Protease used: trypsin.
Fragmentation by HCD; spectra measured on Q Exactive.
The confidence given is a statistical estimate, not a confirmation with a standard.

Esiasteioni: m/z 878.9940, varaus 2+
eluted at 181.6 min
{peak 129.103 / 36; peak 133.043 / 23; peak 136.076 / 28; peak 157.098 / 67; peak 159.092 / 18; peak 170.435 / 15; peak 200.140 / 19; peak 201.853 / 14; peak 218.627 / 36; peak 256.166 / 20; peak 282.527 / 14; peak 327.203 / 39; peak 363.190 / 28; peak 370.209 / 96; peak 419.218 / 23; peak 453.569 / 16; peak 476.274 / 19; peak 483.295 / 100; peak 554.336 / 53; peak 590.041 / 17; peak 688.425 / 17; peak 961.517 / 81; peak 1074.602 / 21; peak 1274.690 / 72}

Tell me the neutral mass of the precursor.
In daltons, 1755.973, from (m/z − 1.00728) × 2.

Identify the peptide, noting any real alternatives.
{"[Carbamyl]-LVNLAELGSELVLDTK": 0.90}

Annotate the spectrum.
a1 at 129.103, b1 at 157.098, b2 at 256.166, VNL internal at 327.203, y3 at 363.190, b3 at 370.209, y4 at 476.274, b4 at 483.295, b5 at 554.336, y6 at 688.425, y9 at 961.517, y10 at 1074.602, y12 at 1274.690

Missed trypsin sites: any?
Zero.

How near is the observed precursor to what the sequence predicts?
By calculation the m/z is 878.9882, which means an error of +6.6 ppm.

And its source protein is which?
FAS1 domain-containing protein (NEMVEDRAFT_v1g238669, A7RJ38), residues 134 to 149.